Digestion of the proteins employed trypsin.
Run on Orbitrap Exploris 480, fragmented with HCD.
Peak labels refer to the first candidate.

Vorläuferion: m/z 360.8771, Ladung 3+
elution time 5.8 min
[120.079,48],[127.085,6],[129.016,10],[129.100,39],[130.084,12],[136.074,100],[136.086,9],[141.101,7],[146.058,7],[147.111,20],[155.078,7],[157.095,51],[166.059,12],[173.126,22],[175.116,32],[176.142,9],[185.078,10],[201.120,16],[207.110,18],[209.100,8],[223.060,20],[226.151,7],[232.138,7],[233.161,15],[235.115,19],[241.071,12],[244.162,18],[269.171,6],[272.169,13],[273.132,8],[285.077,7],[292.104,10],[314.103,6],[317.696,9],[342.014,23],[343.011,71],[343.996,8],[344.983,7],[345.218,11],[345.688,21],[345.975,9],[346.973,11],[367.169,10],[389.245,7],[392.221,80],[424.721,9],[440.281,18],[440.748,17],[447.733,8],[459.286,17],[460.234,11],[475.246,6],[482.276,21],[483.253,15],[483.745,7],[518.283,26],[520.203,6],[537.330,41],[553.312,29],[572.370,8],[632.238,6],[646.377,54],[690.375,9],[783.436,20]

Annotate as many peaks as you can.
a2 173.13
y1 175.12
b2 201.12
y3 389.25
y6 2+ 392.22
y7 2+ 440.75
y4 518.28
y5 646.38
y6 783.44

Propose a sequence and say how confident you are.
ISPHKETIR (secure, 99%)

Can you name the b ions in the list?
b2.

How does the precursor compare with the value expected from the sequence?
+0.7 ppm, based on a calculated m/z of 360.8769.

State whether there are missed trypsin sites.
The sequence shows 1: after K5.